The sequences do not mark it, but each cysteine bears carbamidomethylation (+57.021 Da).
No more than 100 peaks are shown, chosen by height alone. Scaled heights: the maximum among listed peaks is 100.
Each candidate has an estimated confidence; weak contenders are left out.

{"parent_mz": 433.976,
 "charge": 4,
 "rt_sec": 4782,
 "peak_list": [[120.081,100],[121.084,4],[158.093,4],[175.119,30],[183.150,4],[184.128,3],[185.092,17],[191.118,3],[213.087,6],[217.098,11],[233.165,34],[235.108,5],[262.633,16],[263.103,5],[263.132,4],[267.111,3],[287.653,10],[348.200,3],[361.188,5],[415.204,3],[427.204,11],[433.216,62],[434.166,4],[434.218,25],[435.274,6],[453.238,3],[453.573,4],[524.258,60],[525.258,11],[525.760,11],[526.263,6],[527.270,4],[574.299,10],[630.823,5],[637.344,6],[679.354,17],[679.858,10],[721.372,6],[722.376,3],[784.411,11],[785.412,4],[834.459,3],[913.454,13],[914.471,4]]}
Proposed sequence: LFDPPLHEFLPHDR
Confidence: 99%
Calculated mass: 1731.8733 Da; Matched intensity: 74%; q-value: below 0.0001; Source protein: Pyruvate, phosphate dikinase (Pden_0541, A1AZF9); Position in protein: 586-599; Species: Paracoccus denitrificans; Measured neutral mass: 1731.875 Da; Order taken from the database: L1-D3, P5-L6, H12-D13
Peak annotations: imm F = 120.081, y4 = 524.258, a2 = 233.165, y1 = 175.119, internal-DP-CO = 185.092, y11++ = 679.354, y4++ = 262.633, y7 = 913.454, y6 = 784.411, y3 = 427.204, y8++ = 525.760, y4 iso1 = 525.258, y11++ iso1 = 679.858, internal-PPLHE = 574.299, y5 = 637.344, internal-PPLHEF = 721.372, internal-DP = 213.087, y8++ iso1 = 526.263, internal-FD-CO = 235.108, y10++ = 630.823, internal-FD = 263.103, y1-NH3 = 158.093, y6 iso1 = 785.412, imm F iso1 = 121.084, y4++ iso1 = 263.132, y11+++ iso1 = 453.573, internal-HE = 267.111, y11+++ = 453.238, internal-PPLHEF iso1 = 722.376, internal-PLH = 348.200

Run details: Sample from Paracoccus denitrificans PD1222. Recorded for this sample: strain: PD1222; material: cells; time: mid-exponential phase; extract: SDS lysate, tryptic peptides (SP3). The proteins underwent trypsin digestion. Instrument for these spectra: Q Exactive.